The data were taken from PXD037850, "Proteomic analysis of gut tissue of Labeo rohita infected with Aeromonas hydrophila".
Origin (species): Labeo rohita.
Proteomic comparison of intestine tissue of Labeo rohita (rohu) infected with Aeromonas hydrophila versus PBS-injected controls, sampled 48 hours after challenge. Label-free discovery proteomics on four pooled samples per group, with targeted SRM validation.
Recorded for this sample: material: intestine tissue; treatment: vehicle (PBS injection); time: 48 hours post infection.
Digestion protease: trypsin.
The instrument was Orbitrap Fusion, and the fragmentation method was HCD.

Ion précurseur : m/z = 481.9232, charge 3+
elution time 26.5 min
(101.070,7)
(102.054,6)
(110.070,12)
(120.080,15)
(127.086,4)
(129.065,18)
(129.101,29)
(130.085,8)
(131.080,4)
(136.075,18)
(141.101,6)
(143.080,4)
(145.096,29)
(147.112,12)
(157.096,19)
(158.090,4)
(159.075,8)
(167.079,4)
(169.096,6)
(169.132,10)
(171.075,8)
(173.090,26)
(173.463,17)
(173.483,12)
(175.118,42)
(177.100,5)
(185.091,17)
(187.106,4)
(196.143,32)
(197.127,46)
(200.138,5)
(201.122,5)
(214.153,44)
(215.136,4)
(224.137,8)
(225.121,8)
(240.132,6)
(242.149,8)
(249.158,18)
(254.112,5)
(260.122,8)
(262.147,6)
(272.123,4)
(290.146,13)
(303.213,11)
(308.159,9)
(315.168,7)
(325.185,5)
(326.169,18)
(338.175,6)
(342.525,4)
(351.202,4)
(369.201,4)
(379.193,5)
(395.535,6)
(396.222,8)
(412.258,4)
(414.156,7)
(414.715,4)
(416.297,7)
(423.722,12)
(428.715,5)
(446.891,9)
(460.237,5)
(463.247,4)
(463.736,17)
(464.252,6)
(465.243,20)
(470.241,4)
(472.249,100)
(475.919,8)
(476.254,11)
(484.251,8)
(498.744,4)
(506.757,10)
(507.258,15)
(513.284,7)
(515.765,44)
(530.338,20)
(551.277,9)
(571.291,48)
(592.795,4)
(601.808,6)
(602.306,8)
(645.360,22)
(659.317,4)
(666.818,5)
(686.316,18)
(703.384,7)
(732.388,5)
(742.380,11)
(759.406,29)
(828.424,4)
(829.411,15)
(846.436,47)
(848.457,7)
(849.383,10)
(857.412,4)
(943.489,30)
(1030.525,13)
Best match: QITASPSNDNLKR (secure)
Modified residues: none
Elemental formula: C59H102N20O22
Calculated mass: 1442.7478 Da
Error: +0.0 ppm
Intensity explained: 62%
Bond coverage: 11 of 12
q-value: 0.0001
Source protein: Zinc-binding protein A33 (H4Q32_004326, A0ABQ8MY51)
Protein's organism: Labeo rohita
Measured neutral mass: 1442.748 Da
Annotation: 175.118: y1 | 303.213: y2 | 416.297: y3 | 530.338: y4 | 645.360: y5 | 759.406: y6 | 846.436: y7 | 423.722: y7++ | 943.489: y8 | 472.249: y8++ | 1030.525: y9 | 515.765: y9++ | 551.277: y10++ | 601.808: y11++ | 242.149: b2 | 158.090: y1-NH3 | 200.138: y3-NH3++ | 742.380: y6-NH3 | 828.424: y7-H2O | 829.411: y7-NH3 | 414.715: y7-H2O++ | 463.247: y8-H2O++ | 463.736: y8-NH3++ | 506.757: y9-H2O++ | 507.258: y9-NH3++ | 592.795: y11-H2O++ | 224.137: b2-H2O | 225.121: b2-NH3 | 325.185: b3-H2O | 326.169: b3-NH3 | 396.222: b4-H2O | 101.070: a1 | 214.153: a2 | 475.919: parent-H2O+++ | 131.080: internal-AS-CO | 145.096: internal-TA-CO | 157.096: internal-SP-CO | 159.075: internal-AS | 167.079: internal-SP-H2O | 173.090: internal-TA | 185.091: internal-SP | 197.127: internal-IT-H2O | 215.136: internal-IT | 254.112: internal-SPS-H2O | 260.122: internal-TAS | 272.123: internal-SPS | 414.156: internal-PSND | 476.254: parent-H2O+++ 13C | 602.306: y11++ 13C